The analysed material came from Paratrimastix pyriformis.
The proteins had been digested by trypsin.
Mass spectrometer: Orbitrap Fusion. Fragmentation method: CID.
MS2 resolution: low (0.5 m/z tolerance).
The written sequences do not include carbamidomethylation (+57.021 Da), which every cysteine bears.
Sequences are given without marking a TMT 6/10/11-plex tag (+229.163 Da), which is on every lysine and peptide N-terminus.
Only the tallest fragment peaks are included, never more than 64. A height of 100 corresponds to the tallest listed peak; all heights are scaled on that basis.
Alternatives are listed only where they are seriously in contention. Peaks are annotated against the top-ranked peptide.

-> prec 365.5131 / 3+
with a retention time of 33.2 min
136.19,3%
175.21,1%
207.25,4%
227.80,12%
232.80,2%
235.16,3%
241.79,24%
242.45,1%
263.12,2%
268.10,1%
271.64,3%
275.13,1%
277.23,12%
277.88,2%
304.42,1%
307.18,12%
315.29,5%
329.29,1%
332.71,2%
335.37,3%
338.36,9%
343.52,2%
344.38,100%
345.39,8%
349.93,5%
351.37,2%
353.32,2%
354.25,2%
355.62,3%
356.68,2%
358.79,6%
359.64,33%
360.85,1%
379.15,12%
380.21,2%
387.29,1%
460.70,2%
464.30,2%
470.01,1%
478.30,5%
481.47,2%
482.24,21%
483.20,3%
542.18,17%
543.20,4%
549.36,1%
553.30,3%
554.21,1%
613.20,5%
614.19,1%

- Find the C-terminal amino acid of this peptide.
  Arginine [R].

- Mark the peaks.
  379.15 (y3), 542.18 (y4), 271.64 (y4++), 613.20 (y5), 307.18 (y5++), 482.24 (b2), 241.79 (b2++), 553.30 (b3), 277.23 (b3++), 358.79 (b4++), 460.70 (b6++), 464.30 (b2-H2O), 359.64 (precursor-H2O+++), 136.19 (imm(Y)), 380.21 (y3 iso1), 483.20 (b2 iso1), 543.20 (y4 iso1), 554.21 (b3 iso1), 614.19 (y5 iso1)

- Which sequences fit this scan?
  DHAYGM(ox)R (confidence 99%)

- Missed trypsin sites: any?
  No, none.

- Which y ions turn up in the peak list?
  y3, y4 and y5.